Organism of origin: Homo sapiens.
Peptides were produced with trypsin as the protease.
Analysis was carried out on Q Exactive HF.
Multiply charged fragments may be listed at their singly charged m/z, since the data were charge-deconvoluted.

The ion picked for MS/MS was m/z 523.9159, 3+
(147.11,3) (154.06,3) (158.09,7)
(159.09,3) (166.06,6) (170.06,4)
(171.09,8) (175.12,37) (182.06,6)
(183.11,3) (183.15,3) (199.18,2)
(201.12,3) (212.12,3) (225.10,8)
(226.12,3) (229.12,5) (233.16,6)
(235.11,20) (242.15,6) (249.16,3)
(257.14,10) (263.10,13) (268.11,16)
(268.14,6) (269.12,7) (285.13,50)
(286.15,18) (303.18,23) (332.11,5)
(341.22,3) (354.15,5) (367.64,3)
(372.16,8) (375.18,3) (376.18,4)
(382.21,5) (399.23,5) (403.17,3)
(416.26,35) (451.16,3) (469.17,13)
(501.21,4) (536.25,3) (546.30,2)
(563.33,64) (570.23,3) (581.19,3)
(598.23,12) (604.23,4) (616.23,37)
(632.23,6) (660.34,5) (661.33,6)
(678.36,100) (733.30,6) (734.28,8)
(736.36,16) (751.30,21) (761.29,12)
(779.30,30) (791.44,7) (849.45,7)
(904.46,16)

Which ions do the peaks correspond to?
y1 at 175.12, y2 at 303.18, y3 at 416.26, y4 at 563.33, y5 at 678.36, y6 at 791.44, b2 at 285.13, b3 at 372.16, b4 at 501.21, b5 at 616.23, b6 at 779.30, y1-NH3 at 158.09, y2-NH3 at 286.15, y3-NH3 at 399.23, y4-NH3 at 546.30, y5-H2O at 660.34, y5-NH3 at 661.33, b5-H2O at 598.23, b6-H2O at 761.29, a2 at 257.14, a6 at 751.30, internal ID-CO at 201.12, internal HS at 225.10, internal ID at 229.12, internal DF-CO at 235.11, internal LQ at 242.15, internal DF at 263.10, internal SED at 332.11, internal IDF at 376.18, internal HSED at 469.17

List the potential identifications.
FHSEDYIDFLQR
Confidence: 99%

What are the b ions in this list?
b2, b3, b4, b5 and b6.

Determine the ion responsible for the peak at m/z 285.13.
m/z 285.13 is identified as b2, representing the first 2 residues (FH), charge 1+.

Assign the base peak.
That's y5 at m/z 678.36, in other words the last 5 residues (DFLQR), charge 1+.

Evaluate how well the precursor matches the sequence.
The calculated m/z comes out at 523.9159, for an error of -0.1 ppm.